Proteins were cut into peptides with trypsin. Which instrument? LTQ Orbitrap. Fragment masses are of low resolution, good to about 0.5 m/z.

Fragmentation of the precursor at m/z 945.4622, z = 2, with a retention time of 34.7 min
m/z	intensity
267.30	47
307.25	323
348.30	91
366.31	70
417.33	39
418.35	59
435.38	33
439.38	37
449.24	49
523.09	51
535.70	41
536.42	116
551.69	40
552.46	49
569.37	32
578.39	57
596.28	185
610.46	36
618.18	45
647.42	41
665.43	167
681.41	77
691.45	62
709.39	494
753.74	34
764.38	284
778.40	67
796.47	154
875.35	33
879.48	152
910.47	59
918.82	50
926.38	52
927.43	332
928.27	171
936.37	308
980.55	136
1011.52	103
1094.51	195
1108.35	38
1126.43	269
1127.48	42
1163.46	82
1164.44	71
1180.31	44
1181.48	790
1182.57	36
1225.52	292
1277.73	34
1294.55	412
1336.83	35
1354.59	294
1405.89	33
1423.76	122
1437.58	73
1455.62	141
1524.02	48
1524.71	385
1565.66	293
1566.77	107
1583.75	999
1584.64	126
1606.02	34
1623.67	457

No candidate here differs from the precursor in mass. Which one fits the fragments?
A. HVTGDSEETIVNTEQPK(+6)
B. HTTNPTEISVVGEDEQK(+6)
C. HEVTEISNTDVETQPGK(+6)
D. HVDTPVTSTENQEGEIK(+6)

Selected: C, HEVTEISNTDVETQPGK(+6).

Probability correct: 0.99
Ion assignments: y3 at 307.25, b3-H2O at 348.30, b3 at 366.31, y4-H2O at 417.33, y4-NH3 at 418.35, y4 at 435.38, b4-H2O at 449.24, y5 at 536.42, b5-H2O at 578.39, b5 at 596.28, y6-H2O at 647.42, y6 at 665.43, a6 at 681.41, b6-H2O at 691.45, b6 at 709.39, y7 at 764.38, b7-H2O at 778.40, b7 at 796.47, y8 at 879.48, b8 at 910.47, precursor-H2O^2+ at 936.37, y9 at 980.55, b9 at 1011.52, y10 at 1094.51, b10-H2O at 1108.35, b10 at 1126.43, b10 M+1 at 1127.48, y11-H2O at 1163.46, y11 at 1181.48, y11 M+1 at 1182.57, b11 at 1225.52, y12-NH3 at 1277.73, y12 at 1294.55, b12 at 1354.59, y13 at 1423.76, b13-H2O at 1437.58, b13 at 1455.62, y14 at 1524.71, b14-H2O at 1565.66, b14-H2O M+1 at 1566.77, b14 at 1583.75, b14 M+1 at 1584.64, y15 at 1623.67